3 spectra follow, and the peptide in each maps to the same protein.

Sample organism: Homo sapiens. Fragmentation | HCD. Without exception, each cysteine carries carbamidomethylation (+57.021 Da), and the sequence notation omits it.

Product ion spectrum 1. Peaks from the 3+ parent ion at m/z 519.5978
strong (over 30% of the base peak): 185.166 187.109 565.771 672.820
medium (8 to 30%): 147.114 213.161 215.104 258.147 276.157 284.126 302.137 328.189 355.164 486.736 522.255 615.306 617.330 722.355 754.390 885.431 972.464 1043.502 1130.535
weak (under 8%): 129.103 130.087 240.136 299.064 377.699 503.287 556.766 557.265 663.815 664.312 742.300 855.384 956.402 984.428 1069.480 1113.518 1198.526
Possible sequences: {"LVDVSASMHNNIEK": 0.99}
Peak identities:
185.166,a2
672.820,y12^2
187.109,internal VS
565.771,y10^2
1130.535,y10
213.161,b2
972.464,y8
215.104,internal VD
754.390,y6
615.306,y11^2
617.330,y5
1043.502,y9
885.431,y7
722.355,y13^2
147.114,y1
328.189,b3
276.157,y2
522.255,y9^2
284.126,internal DVS-H2O
258.147,y2-H2O
486.736,y8^2
302.137,internal DVS
129.103,y1-H2O
130.087,y1-NH3
664.312,y12-NH3^2
663.815,y12-H2O^2
503.287,y4
557.265,y10-H2O^2 13C
556.766,y10-H2O^2
377.699,y6^2
1113.518,y10-NH3

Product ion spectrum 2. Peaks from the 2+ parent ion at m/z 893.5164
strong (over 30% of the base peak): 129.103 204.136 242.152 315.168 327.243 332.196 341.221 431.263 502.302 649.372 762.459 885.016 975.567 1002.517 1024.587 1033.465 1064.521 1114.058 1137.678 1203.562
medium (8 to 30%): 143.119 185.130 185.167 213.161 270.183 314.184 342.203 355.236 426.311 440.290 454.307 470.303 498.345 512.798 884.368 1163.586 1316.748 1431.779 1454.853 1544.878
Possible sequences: {"KLIDNNINVIFAVQGK": 0.99}
Peak identities:
332.196,y3
649.372,y6
129.103,y1-H2O
204.136,y2
431.263,y4
975.567,y9
502.302,y5
1137.678,b10
315.168,y3-NH3
1024.587,b9
885.016,parent-NH3^2
762.459,y7
213.161,internal VI
314.184,y3-H2O
1454.853,b13
1431.779,y13
440.290,internal INVI
470.303,b4
342.203,internal LID
1316.748,y12
1544.878,y14
512.798,b9^2
185.167,internal VI-CO

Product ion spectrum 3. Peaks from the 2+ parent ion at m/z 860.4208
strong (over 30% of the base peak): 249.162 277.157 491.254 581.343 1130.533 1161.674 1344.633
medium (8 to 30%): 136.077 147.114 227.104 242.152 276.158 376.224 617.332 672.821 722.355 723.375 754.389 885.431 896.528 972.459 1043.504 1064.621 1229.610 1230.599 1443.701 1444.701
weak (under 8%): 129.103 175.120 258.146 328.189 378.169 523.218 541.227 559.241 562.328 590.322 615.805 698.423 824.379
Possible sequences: {"YLVDVSASMHNNIEK": 0.99}
Peak identities:
277.157,b2
1130.533,y10
249.162,a2
491.254,b4
1344.633,y12
972.459,y8
722.355,y13^2
136.077,Y immonium
1043.504,y9
1444.701,b13
1443.701,y13
754.389,y6
1229.610,y11
376.224,b3
885.431,y7
617.332,y5
147.114,y1
672.821,y12^2
276.158,y2
562.328,a5
258.146,y2-H2O
328.189,internal LVD
590.322,b5
129.103,y1-H2O

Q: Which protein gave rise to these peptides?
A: Integrin beta-8 (ITGB8, P26012).

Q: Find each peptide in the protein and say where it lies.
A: YLVDVSASMHNNIEK (151-165), LVDVSASMHNNIEK (152-165), KLIDNNINVIFAVQGK (331-346).

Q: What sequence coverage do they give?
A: 31 of 769 residues; coverage 4%.